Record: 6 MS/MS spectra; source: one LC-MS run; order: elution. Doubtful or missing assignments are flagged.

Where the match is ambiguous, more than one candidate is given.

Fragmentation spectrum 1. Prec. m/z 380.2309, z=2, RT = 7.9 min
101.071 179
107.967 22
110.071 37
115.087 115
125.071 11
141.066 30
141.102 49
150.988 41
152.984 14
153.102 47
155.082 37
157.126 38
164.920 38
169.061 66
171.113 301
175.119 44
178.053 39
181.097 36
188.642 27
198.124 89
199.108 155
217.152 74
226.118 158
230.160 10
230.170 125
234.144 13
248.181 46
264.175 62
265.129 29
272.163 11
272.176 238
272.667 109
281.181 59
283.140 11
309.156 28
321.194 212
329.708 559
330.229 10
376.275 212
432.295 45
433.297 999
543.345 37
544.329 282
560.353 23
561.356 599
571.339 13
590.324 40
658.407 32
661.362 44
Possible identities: no peptide assigned
Neutral mass: 758.447 Da

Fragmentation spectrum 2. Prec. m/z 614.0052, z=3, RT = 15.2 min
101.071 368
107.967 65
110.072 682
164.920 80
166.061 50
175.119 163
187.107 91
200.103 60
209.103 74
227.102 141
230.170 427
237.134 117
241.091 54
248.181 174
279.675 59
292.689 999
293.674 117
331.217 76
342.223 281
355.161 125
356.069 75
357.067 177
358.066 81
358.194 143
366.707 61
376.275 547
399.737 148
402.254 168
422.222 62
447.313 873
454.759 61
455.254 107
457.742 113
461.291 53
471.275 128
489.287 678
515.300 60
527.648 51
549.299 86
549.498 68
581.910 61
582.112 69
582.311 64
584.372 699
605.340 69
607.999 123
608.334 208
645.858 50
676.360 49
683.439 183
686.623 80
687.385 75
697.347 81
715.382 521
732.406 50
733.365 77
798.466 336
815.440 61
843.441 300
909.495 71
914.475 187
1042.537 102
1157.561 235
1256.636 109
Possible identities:
* (tmt)-TASPEQAQDVHAK(tmt) [99%]
Theoretical neutral mass: 1838.9892 Da | Precursor error: +2.5 ppm | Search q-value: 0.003 | Protein match: Triosephosphate isomerase (E2IQA7) | Neutral mass: 1838.994 Da
Peak labels: 101.071 -> Imm-Q; 110.072 -> Imm-H; 200.103 -> int(QA); 209.103 -> int(HA); 227.102 -> int(PE); 230.170 -> tag ion; 237.134 -> int(VH); 292.689 -> y3^2; 331.217 -> b1; 342.223 -> y4^2; 355.161 -> int(PEQ); 376.275 -> y1; 399.737 -> y5^2; 402.254 -> b2; 447.313 -> y2; 454.759 -> y6-H2O^2; 455.254 -> y6-NH3^2; 461.291 -> a3; 471.275 -> b3-H2O; 489.287 -> b3; 584.372 -> y3; 607.999 -> precursor-H2O^3; 608.334 -> precursor-NH3^3; 676.360 -> y10^2; 683.439 -> y4; 687.385 -> a5; 697.347 -> b11^2; 715.382 -> b5; 798.466 -> y5; 815.440 -> a6; 843.441 -> b6; 909.495 -> y6-NH3; 914.475 -> b7; 1042.537 -> b8; 1157.561 -> b9; 1256.636 -> b10

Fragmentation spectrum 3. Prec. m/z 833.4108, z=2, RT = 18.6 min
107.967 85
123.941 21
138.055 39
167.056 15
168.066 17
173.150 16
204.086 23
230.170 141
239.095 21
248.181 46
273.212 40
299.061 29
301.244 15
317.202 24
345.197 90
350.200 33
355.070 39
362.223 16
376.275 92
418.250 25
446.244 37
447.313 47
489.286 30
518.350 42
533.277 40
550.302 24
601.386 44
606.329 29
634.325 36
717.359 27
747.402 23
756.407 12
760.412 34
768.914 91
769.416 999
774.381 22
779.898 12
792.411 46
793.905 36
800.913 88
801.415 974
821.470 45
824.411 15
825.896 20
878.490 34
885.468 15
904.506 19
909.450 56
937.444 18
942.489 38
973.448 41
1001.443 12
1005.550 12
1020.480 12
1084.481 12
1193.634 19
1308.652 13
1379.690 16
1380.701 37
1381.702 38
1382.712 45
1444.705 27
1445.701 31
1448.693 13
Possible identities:
* (tmt)-DTSTM(ox)GYM(ox)AAK(tmt) [90%]
Theoretical neutral mass: 1664.8155 Da | Precursor error: -5.1 ppm | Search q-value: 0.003 | Neutral mass: 1664.807 Da
Peak labels: 230.170 -> tag ion; 317.202 -> a1; 345.197 -> b1; 376.275 -> y1; 418.250 -> a2; 446.244 -> b2; 447.313 -> y2; 518.350 -> y3; 533.277 -> b3; 601.386 -> y4-CH4SO; 606.329 -> a4; 634.325 -> b4; 717.359 -> b5-CH4SO; 774.381 -> b6-CH4SO; 801.415 -> precursor-CH4SO^2; 821.470 -> y6-CH4SO; 824.411 -> precursor-H2O^2; 885.468 -> y6; 937.444 -> b7-CH4SO; 973.448 -> a7; 1001.443 -> b7; 1084.481 -> b8-CH4SO

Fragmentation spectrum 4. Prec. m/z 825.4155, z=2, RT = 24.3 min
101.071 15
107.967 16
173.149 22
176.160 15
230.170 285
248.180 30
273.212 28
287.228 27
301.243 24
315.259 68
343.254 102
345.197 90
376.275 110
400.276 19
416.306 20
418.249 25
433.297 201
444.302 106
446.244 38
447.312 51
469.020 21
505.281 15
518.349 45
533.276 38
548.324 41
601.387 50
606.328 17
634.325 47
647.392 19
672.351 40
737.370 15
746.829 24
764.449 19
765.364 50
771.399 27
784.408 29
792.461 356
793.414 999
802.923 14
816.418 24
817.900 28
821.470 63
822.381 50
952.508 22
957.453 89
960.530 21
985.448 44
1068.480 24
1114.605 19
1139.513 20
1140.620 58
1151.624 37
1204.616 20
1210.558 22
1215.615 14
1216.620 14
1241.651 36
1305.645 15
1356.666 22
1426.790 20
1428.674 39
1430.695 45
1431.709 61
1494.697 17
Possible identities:
* (tmt)-DTSTMGYM(ox)AAK(tmt) [99%]
Theoretical neutral mass: 1648.8206 Da | Precursor error: -2.5 ppm | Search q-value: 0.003 | Neutral mass: 1648.816 Da
Peak labels: 230.170 -> tag ion; 345.197 -> b1; 376.275 -> y1; 418.249 -> a2; 446.244 -> b2; 447.312 -> y2; 505.281 -> a3; 518.349 -> y3; 533.276 -> b3; 601.387 -> y4-CH4SO; 606.328 -> a4; 634.325 -> b4; 737.370 -> a5; 764.449 -> y5-CH4SO; 765.364 -> b5; 793.414 -> precursor-CH4SO^2; 816.418 -> precursor-H2O^2; 821.470 -> y6-CH4SO; 822.381 -> b6; 952.508 -> y7-CH4SO; 957.453 -> a7; 985.448 -> b7; 1068.480 -> b8-CH4SO; 1210.558 -> b10-CH4SO; 1305.645 -> y10

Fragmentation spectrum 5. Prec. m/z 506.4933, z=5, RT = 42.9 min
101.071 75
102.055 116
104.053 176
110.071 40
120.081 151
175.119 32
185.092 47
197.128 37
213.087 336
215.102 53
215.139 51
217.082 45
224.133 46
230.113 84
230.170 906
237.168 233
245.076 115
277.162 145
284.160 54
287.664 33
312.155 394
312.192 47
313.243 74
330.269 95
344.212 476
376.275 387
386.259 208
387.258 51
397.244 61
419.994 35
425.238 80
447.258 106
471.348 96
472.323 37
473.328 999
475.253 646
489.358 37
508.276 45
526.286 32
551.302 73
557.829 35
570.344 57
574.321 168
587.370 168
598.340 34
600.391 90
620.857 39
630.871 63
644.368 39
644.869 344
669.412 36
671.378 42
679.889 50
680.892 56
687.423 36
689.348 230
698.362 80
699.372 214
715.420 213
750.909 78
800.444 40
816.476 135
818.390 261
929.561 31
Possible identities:
* (tmt)-NMVDELK(tmt)PDVITQNPK(tmt) [99%]
Theoretical neutral mass: 2527.4288 Da | Precursor error: +0.5 ppm | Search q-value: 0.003 | Protein match: Small ribosomal subunit protein RACK1 (A0A0N9EIN2) | Neutral mass: 2527.430 Da
Peak labels: 101.071 -> Imm-Q; 102.055 -> Imm-E; 104.053 -> Imm-M; 185.092 -> int(PD-CO); 197.128 -> int(IT-H2O); 213.087 -> int(PD); 215.102 -> int(VD); 215.139 -> int(IT); 217.082 -> int(DE-CO); 230.113 -> int(TQ); 230.170 -> tag ion; 237.168 -> y2^2; 245.076 -> int(DE); 312.155 -> int(PDV); 344.212 -> b1; 376.275 -> y1; 425.238 -> int(PDVI); 447.258 -> a2; 471.348 -> int(LK(tmt)); 473.328 -> y2; 475.253 -> b2; 526.286 -> int(PDVIT); 570.344 -> y3-NH3; 574.321 -> b3; 587.370 -> y3; 600.391 -> int(ELK(tmt)); 620.857 -> y9^2; 644.869 -> b7^2; 669.412 -> int(K(tmt)PDV); 689.348 -> b4; 715.420 -> int(DELK(tmt)); 750.909 -> b9^2; 800.444 -> b10^2; 816.476 -> y5; 818.390 -> b5; 929.561 -> y6

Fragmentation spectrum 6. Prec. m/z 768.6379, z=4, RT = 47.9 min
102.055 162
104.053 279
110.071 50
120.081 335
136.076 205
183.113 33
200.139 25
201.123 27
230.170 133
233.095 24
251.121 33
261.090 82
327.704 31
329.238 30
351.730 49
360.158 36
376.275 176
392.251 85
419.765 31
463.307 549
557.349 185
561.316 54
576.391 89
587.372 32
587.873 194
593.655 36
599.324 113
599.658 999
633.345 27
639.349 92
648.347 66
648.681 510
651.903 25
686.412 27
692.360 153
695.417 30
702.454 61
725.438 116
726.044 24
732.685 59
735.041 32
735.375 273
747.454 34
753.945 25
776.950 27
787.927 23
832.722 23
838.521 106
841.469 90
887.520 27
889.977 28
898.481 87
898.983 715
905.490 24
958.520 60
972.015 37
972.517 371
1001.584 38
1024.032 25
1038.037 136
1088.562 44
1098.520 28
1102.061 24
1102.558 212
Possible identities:
* (tmt)-VIDPALYVAEHHFEDDDEGNISK(tmt) [99%]
Theoretical neutral mass: 3070.5289 Da | Precursor error: -2.1 ppm | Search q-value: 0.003 | Protein match: RNA helicase (A0A0D3L497) | Neutral mass: 3070.522 Da
Peak labels: 102.055 -> Imm-E; 110.071 -> Imm-H; 120.081 -> Imm-F; 136.076 -> Imm-Y; 230.170 -> tag ion; 329.238 -> b1; 376.275 -> y1; 463.307 -> y2; 557.349 -> b3; 576.391 -> y3; 725.438 -> b5; 732.685 -> b17^3; 747.454 -> y5; 787.927 -> b12^2; 832.722 -> b20^3; 838.521 -> b6; 1001.584 -> b7; 1098.520 -> b17^2

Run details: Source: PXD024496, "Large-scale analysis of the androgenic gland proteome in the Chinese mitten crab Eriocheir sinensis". Origin (species): Eriocheir sinensis. The peptides come from proteins digested with trypsin. Run on Q Exactive HF, fragmented with HCD.